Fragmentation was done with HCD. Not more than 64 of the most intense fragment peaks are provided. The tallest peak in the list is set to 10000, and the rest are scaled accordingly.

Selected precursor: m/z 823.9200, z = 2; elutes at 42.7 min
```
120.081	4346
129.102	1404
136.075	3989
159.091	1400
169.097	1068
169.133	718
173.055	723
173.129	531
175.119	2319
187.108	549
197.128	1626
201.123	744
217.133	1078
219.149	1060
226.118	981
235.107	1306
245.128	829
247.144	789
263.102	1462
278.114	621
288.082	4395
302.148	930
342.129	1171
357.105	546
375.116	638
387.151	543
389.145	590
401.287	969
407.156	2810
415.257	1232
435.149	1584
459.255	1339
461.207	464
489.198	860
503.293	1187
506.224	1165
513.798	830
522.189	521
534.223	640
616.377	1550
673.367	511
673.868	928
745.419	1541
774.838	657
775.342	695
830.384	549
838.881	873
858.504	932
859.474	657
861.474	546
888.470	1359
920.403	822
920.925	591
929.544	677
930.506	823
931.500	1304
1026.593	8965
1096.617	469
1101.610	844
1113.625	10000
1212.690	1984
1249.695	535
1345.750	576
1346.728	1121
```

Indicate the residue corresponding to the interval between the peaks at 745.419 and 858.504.
The residue matching the gap of 113.085 is leucine or isoleucine (L/I), residue mass 113.084.

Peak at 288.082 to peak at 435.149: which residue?
The gap is 147.067, which matches phenylalanine (F), residue mass 147.068.

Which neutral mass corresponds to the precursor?
Mass (neutral) 1645.825 Da, computed as (m/z − 1.00728) × 2.

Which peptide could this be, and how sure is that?
- GDDFVSPALELSGALR, secure

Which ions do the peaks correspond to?
1113.63 is y11 | 1026.59 is y10 | 288.08 is b3 | 120.08 is immonium F | 407.16 is a4 | 175.12 is y1 | 1212.69 is y12 | 435.15 is b4 | 616.38 is y6 | 745.42 is y7 | 263.10 is internal DF | 235.11 is internal DF-CO | 503.29 is y5 | 506.22 is a5 | 169.10 is internal PA | 219.15 is internal FV-CO | 858.50 is y8 | 513.80 is y10²⁺ | 247.14 is internal FV | 201.12 is internal LS | 173.06 is b2 | 929.54 is y9 | 534.22 is b5 | 187.11 is internal VS | 173.13 is internal LS-CO

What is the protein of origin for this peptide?
Nidogen-1 (NID1, P14543), residues 49 to 64.

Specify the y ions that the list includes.
y1, y5, y6, y7, y8, y9, y10, y11 and y12.